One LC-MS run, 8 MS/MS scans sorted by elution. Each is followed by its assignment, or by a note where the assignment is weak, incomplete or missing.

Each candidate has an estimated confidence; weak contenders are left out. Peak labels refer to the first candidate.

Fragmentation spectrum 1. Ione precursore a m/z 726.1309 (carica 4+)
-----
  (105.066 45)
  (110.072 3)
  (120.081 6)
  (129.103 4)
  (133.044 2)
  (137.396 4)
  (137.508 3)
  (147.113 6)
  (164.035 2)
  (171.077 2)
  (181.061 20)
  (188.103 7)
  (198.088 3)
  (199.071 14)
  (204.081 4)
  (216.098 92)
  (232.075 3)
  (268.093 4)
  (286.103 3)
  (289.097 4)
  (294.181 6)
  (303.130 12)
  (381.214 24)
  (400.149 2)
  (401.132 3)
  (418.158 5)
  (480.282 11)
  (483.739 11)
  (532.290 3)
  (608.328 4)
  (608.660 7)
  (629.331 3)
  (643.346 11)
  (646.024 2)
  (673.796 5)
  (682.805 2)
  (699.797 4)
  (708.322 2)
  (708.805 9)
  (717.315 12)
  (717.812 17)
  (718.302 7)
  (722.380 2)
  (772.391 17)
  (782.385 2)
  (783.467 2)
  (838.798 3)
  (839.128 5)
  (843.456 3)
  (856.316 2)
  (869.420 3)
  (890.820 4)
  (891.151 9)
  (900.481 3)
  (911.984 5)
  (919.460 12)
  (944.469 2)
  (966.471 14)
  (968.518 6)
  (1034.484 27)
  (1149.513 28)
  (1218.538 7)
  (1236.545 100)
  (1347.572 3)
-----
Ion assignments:
* 532.290 = y4
* 782.385 = y6 +YS
* 869.420 = y7 +S
* 966.471 = y8 +P
* 483.739 = y8(2+)
* 838.798 = y22(3+)
* 890.820 = y24(3+) +GV
* 232.075 = b2 +C[+57.0215]A
* 289.097 = b3 +G
* 843.456 = b16(2+)
* 911.984 = b17(2+) +H
* 608.328 = b17(3+)
* 646.024 = b18(3+) +L
* 133.044 = a1
* 204.081 = a2
* 110.072 = imm H
* 608.660 = b17(3+) isotope
* 839.128 = y22(3+) isotope
* 891.151 = y24(3+) isotope
Top candidate: C[+57.0215]AGVTVSKLTLNRN[+0.9840]GLHLPSYSPYPR
Chance of being right: 0.65
Other contenders: C[+57.0215]AGVTVSKLTLN[+0.9840]RNGLHLPSYSPYPR (0.10)
The fragments leave the site open.

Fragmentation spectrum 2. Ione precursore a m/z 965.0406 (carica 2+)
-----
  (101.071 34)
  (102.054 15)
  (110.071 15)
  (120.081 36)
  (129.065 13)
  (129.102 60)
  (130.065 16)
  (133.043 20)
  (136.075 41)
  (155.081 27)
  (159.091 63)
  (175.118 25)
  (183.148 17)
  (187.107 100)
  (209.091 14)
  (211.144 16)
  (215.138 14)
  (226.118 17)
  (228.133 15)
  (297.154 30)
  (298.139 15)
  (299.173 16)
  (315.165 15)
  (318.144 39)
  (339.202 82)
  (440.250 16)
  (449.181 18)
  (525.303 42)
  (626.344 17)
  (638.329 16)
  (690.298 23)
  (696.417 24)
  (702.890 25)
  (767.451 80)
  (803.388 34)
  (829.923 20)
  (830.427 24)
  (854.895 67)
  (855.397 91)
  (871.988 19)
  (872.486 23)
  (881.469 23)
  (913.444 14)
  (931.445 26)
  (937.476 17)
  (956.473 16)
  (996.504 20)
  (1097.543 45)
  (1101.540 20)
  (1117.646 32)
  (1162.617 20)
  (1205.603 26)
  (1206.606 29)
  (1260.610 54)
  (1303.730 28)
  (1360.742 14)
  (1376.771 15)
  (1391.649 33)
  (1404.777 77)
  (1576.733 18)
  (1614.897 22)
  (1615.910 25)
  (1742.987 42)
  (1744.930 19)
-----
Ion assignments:
* 187.107 = y2 +PA
* 315.165 = y3 +Q
* 525.303 = y5 +PI
* 626.344 = y6 +T
* 1162.617 = y11
* 696.417 = b7
* 767.451 = b8 +A
* 1117.646 = b12
* 1303.730 = b13 +W
* 1404.777 = b14 +T
* 702.890 = b14(2+)
* 1614.897 = b16 +PI
* 1742.987 = b17 +Q
* 871.988 = b17(2+)
* 297.154 = y3-H2O
* 298.139 = y3-NH3
* 1376.771 = a14
* 226.118 = internal-APG
* 228.133 = internal-GVA
* 339.202 = internal-PIQ
* 440.250 = internal-TPIQ
* 638.329 = internal-PGPVWT
* 101.071 = imm Q
* 159.091 = imm W
* 872.486 = b17(2+) isotope
* 1615.910 = b16 isotope
Top candidate: GIRVNGVAPGPVWTPIQPA
Chance of being right: 0.90
Elemental formula: C89H141N25O23

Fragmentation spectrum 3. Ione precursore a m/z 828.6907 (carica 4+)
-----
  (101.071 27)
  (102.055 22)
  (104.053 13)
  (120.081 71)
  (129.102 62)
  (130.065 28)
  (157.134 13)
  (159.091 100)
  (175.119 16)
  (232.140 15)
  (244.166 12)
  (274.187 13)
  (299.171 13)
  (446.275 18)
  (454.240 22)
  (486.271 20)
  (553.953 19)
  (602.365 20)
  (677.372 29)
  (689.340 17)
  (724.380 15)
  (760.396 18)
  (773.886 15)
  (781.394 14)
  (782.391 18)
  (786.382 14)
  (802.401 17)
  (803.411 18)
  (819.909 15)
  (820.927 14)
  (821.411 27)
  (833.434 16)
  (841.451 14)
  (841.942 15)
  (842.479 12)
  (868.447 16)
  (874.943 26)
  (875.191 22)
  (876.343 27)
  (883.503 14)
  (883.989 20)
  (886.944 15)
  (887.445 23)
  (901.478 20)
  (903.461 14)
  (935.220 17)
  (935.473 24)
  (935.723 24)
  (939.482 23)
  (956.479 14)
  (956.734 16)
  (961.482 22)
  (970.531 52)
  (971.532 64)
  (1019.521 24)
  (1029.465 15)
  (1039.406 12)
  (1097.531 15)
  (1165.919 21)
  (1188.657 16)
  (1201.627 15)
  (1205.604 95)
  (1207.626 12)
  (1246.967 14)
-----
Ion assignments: no assignments
Top candidate: unidentified

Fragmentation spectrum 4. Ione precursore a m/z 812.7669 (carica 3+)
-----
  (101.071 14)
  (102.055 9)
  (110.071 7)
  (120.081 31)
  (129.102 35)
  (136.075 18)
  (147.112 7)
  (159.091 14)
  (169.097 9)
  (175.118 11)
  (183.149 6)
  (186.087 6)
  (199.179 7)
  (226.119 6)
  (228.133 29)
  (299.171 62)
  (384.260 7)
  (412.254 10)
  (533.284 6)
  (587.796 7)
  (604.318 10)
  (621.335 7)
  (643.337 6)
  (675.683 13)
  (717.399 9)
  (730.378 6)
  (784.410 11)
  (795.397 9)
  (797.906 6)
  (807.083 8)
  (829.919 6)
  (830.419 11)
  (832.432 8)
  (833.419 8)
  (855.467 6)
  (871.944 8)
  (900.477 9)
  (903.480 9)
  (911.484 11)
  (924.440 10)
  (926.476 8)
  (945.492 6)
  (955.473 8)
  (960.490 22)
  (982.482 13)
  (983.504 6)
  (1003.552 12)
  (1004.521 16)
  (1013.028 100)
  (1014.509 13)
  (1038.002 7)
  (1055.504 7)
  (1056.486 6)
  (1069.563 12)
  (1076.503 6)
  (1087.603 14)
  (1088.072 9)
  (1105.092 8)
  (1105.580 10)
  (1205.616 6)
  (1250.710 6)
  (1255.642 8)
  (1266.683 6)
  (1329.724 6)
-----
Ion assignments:
* 175.118 = y1 +R
* 717.399 = y6
* 1013.028 = y17(2+)
* 1069.563 = y18(2+) +L
* 1105.092 = y19(2+) +A
* 228.133 = b2 +LN
* 299.171 = b3 +A
* 412.254 = b4 +L
* 1004.521 = y17-NH3(2+)
* 795.397 = b14-NH3(2+)
* 384.260 = a4
* 186.087 = internal-NA
* 101.071 = imm Q
* 102.055 = imm E
* 110.071 = imm H
* 120.081 = imm F
Top candidate: LNALPEEVIQHTFNLKSQQAR
Chance of being right: 0.85
Elemental formula: C107H174N32O33

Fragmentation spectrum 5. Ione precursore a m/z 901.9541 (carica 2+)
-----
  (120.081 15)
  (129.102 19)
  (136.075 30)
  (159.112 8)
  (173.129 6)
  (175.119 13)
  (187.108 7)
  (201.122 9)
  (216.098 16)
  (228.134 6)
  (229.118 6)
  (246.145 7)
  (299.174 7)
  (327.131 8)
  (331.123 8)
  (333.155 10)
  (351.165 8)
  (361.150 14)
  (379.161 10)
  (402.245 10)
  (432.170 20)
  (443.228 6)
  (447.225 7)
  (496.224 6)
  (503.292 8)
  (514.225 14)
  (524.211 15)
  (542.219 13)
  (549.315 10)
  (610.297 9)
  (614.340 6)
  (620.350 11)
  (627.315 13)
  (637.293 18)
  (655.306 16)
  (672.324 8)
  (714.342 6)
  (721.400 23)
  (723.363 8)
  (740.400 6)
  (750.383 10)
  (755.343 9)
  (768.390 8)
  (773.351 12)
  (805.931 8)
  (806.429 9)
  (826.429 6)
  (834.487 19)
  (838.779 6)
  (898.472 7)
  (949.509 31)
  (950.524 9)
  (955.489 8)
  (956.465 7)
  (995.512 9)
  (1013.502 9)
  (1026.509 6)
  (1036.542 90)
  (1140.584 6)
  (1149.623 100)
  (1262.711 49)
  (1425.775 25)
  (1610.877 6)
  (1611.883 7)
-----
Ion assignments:
* 246.145 = y2 +LN
* 216.098 = b2 +TN
* 331.123 = b3 +D
* 432.170 = b4 +T
* 773.351 = b7 +PMI
* 228.134 = y2-H2O
* 229.118 = y2-NH3
* 755.343 = b7-H2O
Top candidate: TNDTPMIGTLAGANSLLN
Chance of being right: 0.85
Elemental formula: C75H127N21O28S

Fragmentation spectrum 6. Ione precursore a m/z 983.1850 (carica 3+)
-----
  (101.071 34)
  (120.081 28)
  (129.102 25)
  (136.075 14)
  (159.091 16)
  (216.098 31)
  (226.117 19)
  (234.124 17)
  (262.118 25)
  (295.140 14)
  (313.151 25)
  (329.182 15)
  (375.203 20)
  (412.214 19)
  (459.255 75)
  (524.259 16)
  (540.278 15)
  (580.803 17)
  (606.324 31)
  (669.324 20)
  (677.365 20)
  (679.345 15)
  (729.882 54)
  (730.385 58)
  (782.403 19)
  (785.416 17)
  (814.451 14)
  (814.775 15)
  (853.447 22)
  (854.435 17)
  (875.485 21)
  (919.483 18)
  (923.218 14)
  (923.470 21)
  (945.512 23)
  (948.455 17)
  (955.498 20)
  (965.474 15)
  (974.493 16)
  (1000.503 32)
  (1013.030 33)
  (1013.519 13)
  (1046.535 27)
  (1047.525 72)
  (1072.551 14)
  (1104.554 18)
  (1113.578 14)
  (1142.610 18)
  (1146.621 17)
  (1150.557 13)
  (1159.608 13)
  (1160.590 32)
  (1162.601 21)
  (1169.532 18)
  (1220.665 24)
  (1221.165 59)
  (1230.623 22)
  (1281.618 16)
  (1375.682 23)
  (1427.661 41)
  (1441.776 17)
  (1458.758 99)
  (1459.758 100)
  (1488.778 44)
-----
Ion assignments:
* 459.255 = y5
* 606.324 = y6 +F
* 677.365 = y7 +A
* 919.483 = y9 +EL
* 1146.621 = y11 +VQ
* 1459.758 = y14 +PSQ[+0.9840]
* 730.385 = y14(2+)
* 262.118 = b2 +NF
* 375.203 = b3 +L
* 948.455 = b9
* 1047.525 = b10 +V
* 524.259 = b10(2+)
* 1160.590 = b11 +I
* 580.803 = b11(2+)
* 1375.682 = b13 +SQ
* 1488.778 = b14 +I
* 129.102 = y1-H2O
* 1230.623 = b12-NH3
* 679.345 = b13-H2O(2+)
* 1162.601 = b22-H2O(2+)
* 234.124 = a2
* 216.098 = internal-SQ
* 313.151 = internal-PGSA
* 329.182 = internal-ISQ
* 101.071 = imm Q
* 120.081 = imm F
Top candidate: NFLAGSKDN[+0.9840]VISQIPSQ[+0.9840]VQELAFPGSAK
Chance of being right: 0.65
Other contenders: N[+0.9840]FLAGSKDNVISQIPSQVQELAFPGSAK with an M+1 precursor (0.20)

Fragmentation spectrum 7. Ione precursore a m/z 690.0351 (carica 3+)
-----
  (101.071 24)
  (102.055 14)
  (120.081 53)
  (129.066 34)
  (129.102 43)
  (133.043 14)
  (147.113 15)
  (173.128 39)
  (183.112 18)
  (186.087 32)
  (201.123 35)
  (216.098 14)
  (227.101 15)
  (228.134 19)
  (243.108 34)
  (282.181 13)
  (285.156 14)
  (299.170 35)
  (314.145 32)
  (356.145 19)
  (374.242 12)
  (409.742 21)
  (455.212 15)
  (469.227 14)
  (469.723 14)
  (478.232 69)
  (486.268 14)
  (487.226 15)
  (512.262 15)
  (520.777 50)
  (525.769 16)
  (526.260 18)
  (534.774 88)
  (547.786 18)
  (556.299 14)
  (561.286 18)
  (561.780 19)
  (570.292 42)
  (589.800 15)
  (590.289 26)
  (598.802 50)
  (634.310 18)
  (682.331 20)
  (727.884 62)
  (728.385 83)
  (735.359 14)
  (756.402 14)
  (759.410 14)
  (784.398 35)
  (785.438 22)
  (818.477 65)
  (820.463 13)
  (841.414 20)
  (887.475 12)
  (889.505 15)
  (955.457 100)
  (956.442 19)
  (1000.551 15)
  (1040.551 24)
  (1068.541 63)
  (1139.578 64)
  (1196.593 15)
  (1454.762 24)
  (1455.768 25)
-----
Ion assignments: no assignments
Top candidate: unassigned

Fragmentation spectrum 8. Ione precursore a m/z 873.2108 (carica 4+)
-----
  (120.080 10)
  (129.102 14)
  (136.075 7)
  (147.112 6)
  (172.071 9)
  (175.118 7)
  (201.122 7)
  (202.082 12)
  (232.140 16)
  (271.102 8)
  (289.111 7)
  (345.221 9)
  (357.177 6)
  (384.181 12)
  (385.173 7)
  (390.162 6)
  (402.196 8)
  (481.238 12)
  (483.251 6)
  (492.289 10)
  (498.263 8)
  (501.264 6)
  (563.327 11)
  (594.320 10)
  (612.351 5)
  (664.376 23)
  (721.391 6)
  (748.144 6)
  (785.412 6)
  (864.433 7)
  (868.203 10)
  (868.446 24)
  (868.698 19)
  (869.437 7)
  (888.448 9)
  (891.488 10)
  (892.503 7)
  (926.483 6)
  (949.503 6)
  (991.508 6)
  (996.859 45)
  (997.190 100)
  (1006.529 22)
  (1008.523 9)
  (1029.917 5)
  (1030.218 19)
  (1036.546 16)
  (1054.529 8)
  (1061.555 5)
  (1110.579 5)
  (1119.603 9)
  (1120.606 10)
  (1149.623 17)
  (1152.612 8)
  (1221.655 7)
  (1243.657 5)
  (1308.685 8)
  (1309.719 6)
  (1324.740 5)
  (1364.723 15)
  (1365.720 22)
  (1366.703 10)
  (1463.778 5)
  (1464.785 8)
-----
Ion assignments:
* 147.112 = y1 +K
* 1243.657 = y22(2+)
* 1364.723 = y24(2+) +EL
* 996.859 = y26(3+) +PY
* 202.082 = b2 +SN
* 289.111 = b3 +S
* 402.196 = b4 +L
* 501.264 = b5 +V
* 129.102 = y1-H2O
* 271.102 = b3-H2O
* 384.181 = b4-H2O
* 385.173 = b4-NH3
* 483.251 = b5-H2O
* 868.446 = prec-H2O(4+)
* 868.698 = prec-NH3(4+)
* 357.177 = internal-VADA
* 390.162 = internal-PYE
* 120.080 = imm F
* 136.075 = imm Y
* 997.190 = y26(3+) isotope
Top candidate: SNSLVPYELHEVADAKAEVIDDFAKFNLLLK with an M+1 precursor
Chance of being right: 0.35
Other contenders: SNSLVPYELHEVADAKAEVIDDFAKFN[+0.9840]LLLK (0.15)
A deamidated peptide is hard to tell from a heavier isotope of the unmodified one.

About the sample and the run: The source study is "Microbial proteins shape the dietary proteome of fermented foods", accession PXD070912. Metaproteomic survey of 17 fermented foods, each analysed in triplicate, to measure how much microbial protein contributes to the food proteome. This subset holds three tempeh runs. Recorded for this sample: material: tempeh; extract: SDS lysate, S-Trap tryptic peptides. Digestion protease: trypsin. Acquisition details: instrument Orbitrap Exploris 480, fragmentation HCD.